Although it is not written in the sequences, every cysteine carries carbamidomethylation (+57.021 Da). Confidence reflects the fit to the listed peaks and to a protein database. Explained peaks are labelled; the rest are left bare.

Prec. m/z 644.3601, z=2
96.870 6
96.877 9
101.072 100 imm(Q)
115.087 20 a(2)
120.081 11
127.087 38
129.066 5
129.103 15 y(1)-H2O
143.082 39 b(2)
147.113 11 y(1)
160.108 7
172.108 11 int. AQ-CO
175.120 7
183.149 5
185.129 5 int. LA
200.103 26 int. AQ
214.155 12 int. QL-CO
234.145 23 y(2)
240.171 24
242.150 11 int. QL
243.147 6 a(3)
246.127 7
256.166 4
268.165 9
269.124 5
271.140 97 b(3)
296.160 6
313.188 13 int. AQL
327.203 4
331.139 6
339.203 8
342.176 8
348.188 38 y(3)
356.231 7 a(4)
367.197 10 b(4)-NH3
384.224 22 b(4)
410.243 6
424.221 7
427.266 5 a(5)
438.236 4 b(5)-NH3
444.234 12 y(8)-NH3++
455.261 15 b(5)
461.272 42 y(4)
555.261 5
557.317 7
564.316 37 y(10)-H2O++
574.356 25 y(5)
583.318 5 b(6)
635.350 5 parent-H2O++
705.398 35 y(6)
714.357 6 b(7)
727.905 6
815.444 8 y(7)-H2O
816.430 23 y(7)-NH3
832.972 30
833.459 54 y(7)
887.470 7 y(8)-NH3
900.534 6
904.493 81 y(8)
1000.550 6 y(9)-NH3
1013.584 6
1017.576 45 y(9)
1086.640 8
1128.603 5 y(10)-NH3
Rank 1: AAQLAQMILNSK
Conf.: 99%
PTMs: none
Elemental formula: C55H98N16O17S
Mass error: +3.1 ppm
Intensity explained: 78%
Cleavages seen: 10 of 11
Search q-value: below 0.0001
Precursor neutral mass: 1286.706 Da

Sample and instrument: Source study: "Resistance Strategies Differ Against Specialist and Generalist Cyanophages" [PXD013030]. The sample: organism: Synechococcus; treatment: cyanophage infection. The digesting enzyme was trypsin. Acquisition details: instrument Q Exactive, fragmentation HCD.